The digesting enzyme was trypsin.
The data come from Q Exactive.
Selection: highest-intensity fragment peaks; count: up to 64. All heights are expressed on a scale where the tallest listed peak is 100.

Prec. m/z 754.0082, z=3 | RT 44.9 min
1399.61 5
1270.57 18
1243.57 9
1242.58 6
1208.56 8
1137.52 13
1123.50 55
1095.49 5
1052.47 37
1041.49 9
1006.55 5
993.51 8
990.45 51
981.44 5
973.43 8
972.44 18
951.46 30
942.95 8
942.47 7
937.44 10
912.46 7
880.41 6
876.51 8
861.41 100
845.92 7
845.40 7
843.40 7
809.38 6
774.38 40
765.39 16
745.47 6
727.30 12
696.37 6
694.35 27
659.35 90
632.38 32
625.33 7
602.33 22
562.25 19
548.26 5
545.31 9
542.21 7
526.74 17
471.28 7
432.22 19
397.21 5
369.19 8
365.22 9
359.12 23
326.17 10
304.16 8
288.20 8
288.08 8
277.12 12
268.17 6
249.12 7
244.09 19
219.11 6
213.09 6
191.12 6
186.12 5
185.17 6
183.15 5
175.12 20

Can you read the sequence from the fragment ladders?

For the precursor at m/z 754.0082 in charge state 3+, the neutral mass is 2259.003 Da.

y ladder, starting at 19.018 for water plus a proton, read from the C-terminus:
y1 175.12: +156.10 = R
y2 304.16: +129.04 = E
y3 432.22: +128.06 = Q
y4 545.31: +113.09 = L/I
y5 602.33: +57.02 = G
y6 659.35: +57.02 = G
y7 774.38: +115.03 = D
y8 861.41: +87.03 = S
y9 990.45: +129.04 = E
y10 1137.52: +147.07 = F
y11 1208.56: +71.04 = A
How far from the last y ion to MH+? 1051.45 = a stretch of undetermined residues

Take a proton (1.007) as the start and read the b series from the N-terminus:
b? 244.09: +243.08 = possibly D + Q, or E + N, or G + W (order not shown)
b? 359.12: +115.03 = D
b? 727.30: +368.18 = a stretch of undetermined residues
b? 937.44: +210.14 = possibly L/I + P (order not shown)
b? 1052.47: +115.03 = D
b? 1123.50: +71.03 = A
b? 1270.57: +147.07 = F
b? 1399.61: +129.04 = E

Combined: <243.08>D<368.18><210.14>DAFESDGGLQER. These steps give only the mass of each gap. Mass does not tell L from I, so L stands for either.

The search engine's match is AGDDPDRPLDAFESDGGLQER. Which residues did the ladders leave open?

- AGD: calculated 243.086, observed 243.08
- PDR: calculated 368.181, observed 368.18
- PL: calculated 210.137, observed 210.14
Calculated mass 2259.004 Da; observed 2259.003 Da.

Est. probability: 99%
Annotated peaks:
* 175.12 = y1
* 191.12 = internal AF-28
* 213.09 = internal DP
* 219.11 = internal AF
* 244.09 = b3
* 249.12 = internal FE-28
* 277.12 = internal FE
* 288.08 = internal GDD
* 304.16 = y2
* 326.17 = internal PLD
* 359.12 = b4
* 369.19 = internal PDR
* 432.22 = y3
* 526.74 = b10(2+)
* 545.31 = y4
* 562.25 = b11(2+)
* 602.33 = y5
* 659.35 = y6
* 694.35 = internal PDRPLD
* 727.30 = b7
* 774.38 = y7
* 843.40 = y8-18
* 861.41 = y8
* 937.44 = b9
* 942.95 = y17-17(2+)
* 951.46 = y17(2+)
* 972.44 = y9-18
* 990.45 = y9
* 1052.47 = b10
* 1123.50 = b11
* 1137.52 = y10
* 1208.56 = y11
* 1242.58 = a12
* 1270.57 = b12
* 1399.61 = b13
Likely co-fragmented peptide: GGGKPDIAQGGGGNSEMIPAVFAK (3+), giving y3 365.22, b7 625.33, y6 632.38, b8 696.37, y8 876.51